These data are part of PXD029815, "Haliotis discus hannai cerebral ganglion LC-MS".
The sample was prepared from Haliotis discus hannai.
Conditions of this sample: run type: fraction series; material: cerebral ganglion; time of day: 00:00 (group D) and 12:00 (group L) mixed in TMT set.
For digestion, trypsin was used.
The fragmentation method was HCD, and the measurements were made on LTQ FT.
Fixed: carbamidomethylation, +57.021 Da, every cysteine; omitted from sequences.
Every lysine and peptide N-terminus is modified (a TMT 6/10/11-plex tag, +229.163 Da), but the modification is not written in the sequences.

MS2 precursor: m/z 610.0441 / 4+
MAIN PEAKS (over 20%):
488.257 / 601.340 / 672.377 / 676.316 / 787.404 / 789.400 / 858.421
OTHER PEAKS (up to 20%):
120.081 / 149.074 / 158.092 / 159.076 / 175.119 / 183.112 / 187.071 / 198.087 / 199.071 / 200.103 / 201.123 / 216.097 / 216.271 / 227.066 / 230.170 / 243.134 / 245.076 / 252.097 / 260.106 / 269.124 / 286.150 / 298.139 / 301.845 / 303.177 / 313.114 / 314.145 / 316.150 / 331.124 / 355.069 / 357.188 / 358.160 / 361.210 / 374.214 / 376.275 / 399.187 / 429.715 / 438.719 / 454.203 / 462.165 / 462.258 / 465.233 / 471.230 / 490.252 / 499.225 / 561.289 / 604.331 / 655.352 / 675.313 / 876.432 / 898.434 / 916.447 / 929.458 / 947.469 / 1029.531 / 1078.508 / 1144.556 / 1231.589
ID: MEADISAMQSDLEDAINAQR - confident
PTMs: only the fixed ones; Formula: C96[13C]4H166N27[15N]O38S2; Calculated monoisotopic mass: 2436.1464 Da; Cleavages seen: 19 of 19; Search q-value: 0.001; Protein: Paramyosin (A0A286QYA2); Precursor neutral mass: 2436.147 Da; Order not shown by the fragments: none
Assignments:
175.12,y1
303.18,y2
374.21,y3
488.26,y4
601.34,y5
672.38,y6
787.40,y7
916.45,y8
1029.53,y9
1144.56,y10
1231.59,y11
361.21,b1
490.25,b2
561.29,b3
676.32,b4
789.40,b5
876.43,b6
947.47,b7
1078.51,b8
158.09,y1-NH3
286.15,y2-NH3
357.19,y3-NH3
471.23,y4-NH3
655.35,y6-NH3
898.43,y8-H2O
858.42,b6-H2O
929.46,b7-H2O
462.26,a2
159.08,int. SA
183.11,int. IS-H2O
187.07,int. AD
198.09,int. QS-H2O
200.10,int. AQ
201.12,int. IS
216.10,int. QS
227.07,int. ED-H2O
243.13,int. LE
245.08,int. ED
260.11,int. MQ
298.14,int. DIS-H2O
313.11,int. QSD-H2O
314.15,int. NAQ
316.15,int. DIS
331.12,int. QSD
358.16,int. DLE
462.17,int. MQSD
230.17,whole tag